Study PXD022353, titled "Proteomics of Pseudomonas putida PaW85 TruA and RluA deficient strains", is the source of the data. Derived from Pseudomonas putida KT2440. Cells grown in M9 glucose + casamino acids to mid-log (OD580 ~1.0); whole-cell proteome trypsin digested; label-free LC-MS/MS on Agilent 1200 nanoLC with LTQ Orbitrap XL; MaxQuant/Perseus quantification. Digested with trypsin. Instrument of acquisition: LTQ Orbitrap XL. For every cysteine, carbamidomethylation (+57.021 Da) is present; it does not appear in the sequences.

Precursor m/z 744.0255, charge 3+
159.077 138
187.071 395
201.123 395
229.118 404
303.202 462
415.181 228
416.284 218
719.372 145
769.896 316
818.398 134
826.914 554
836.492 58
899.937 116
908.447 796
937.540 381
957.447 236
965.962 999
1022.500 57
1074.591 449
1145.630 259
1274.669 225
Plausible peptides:
1. ADIDYNTYEAHTTYGVIGVK - 99%
Modifications: none
Elemental formula: C100H148N24O34
Mass error: -1.9 ppm
Intensity explained: 100%
Organism: Pseudomonas putida
Residues whose order the peaks leave open: A1-D2, T13-V16, G18-K20
Fragment ions: 159.08 a2 | 187.07 b2 | 201.12 DI-CO internal | 229.12 DI internal | 303.20 y3 | 415.18 b4 | 416.28 y4 | 719.37 y13 2+ | 769.90 y14 2+ | 818.40 y15-NH3 2+ | 826.91 y15 2+ | 836.49 y8 | 899.94 y16-NH3 2+ | 908.45 y16 2+ | 937.54 y9 | 957.45 y17-NH3 2+ | 965.96 y17 2+ | 1022.50 y18 2+ | 1074.59 y10 | 1145.63 y11 | 1274.67 y12